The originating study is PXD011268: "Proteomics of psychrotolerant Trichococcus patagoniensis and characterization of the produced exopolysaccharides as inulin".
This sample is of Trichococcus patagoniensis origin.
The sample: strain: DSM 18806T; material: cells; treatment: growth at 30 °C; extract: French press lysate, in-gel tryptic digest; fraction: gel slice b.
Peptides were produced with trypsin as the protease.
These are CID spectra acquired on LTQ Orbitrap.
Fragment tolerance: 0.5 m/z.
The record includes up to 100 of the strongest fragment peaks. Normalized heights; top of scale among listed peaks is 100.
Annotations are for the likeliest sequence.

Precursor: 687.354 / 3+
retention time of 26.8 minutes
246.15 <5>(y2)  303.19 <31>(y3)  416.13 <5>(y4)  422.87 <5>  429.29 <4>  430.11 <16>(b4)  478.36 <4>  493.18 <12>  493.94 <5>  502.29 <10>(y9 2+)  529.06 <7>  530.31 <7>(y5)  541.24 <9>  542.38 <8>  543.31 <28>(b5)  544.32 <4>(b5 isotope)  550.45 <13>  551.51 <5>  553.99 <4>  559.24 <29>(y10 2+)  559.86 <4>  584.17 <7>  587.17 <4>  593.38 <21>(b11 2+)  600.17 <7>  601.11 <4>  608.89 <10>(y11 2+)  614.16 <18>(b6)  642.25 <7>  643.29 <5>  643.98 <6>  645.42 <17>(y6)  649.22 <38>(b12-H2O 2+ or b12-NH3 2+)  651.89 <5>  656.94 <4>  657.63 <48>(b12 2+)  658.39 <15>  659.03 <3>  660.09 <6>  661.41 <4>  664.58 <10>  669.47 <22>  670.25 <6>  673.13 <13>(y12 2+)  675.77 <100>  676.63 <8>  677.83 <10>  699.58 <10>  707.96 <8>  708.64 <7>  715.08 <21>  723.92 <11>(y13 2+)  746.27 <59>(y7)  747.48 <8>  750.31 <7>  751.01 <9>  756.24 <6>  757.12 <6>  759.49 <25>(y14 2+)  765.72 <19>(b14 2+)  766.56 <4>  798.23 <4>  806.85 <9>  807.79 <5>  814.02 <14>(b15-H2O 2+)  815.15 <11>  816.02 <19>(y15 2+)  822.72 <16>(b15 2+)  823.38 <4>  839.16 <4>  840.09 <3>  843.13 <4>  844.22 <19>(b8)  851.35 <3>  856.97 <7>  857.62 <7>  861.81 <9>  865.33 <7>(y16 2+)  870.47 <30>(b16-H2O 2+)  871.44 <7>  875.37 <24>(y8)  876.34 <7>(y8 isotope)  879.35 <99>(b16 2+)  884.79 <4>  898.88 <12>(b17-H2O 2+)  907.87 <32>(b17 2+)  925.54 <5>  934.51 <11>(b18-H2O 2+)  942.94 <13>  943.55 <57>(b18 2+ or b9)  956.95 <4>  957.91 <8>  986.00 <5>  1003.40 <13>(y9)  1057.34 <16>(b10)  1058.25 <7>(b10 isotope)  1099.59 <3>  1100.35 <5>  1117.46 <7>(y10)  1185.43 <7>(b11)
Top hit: KMAVIATEVNQETDNIGAR
Match probability: 99%
Modifications: none | Calculated mass: 2059.0368 Da | Explained intensity: 61% | Protein: ATP-dependent protease ATPase subunit HslU (hslU, A0A2T5IKV0) | Residues: 401-419 | Species: Trichococcus patagoniensis